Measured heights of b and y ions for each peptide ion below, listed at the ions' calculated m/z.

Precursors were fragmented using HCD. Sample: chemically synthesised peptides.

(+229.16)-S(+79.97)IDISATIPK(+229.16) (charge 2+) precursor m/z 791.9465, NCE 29
376.276 <80> y1, 397.169 <120> b1,
473.328 <1000> y2, 510.253 <10> b2,
586.413 <90> y3, 625.280 <150> b3,
687.460 <90> y4, 738.364 <130> b4,
758.497 <70> y5, 825.396 <10> b5,
845.529 <130> y6, 896.433 <20> b6,
958.613 <100> y7, 1073.640 <40> y8,
1110.565 <30> b8, 1186.724 <20> y9

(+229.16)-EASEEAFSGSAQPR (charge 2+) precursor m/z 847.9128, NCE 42
175.119 <320> y1, 272.172 <620> y2,
359.213 <1000> b1, 400.230 <80> y3,
430.250 <360> b2, 471.267 <110> y4,
517.282 <230> b3, 558.299 <50> y5,
615.321 <90> y6, 646.325 <300> b4,
702.353 <90> y7, 775.367 <500> b5,
846.404 <460> b6, 849.421 <70> y8,
920.458 <170> y9, 993.473 <110> b7,
1049.501 <100> y10, 1080.505 <40> b8,
1137.526 <30> b9, 1178.544 <30> y11,
1224.558 <40> b10, 1265.576 <40> y12,
1336.613 <60> y13

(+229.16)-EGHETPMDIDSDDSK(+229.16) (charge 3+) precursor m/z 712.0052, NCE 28
277.150 <30> b3²⁺, 341.672 <100> b4²⁺,
359.213 <40> b1, 376.276 <100> y1,
392.195 <280> b5²⁺, 416.234 <10> b2,
440.722 <70> b6²⁺, 463.308 <220> y2,
504.756 <20> y7²⁺, 506.242 <90> b7²⁺,
553.293 <80> b3, 563.755 <1000> b8²⁺,
578.335 <190> y3, 620.297 <200> b9²⁺,
676.316 <370> y10²⁺, 677.811 <350> b10²⁺,
682.336 <180> b4, 693.362 <220> y4,
721.327 <70> b11²⁺, 726.840 <40> y11²⁺,
778.840 <60> b12²⁺, 780.394 <310> y5,
783.383 <450> b5, 836.354 <40> b13²⁺,
895.421 <390> y6, 1008.505 <90> y7,
1011.477 <20> b7, 1123.532 <90> y8,
1126.504 <30> b8, 1254.572 <20> y9,
1351.625 <40> y10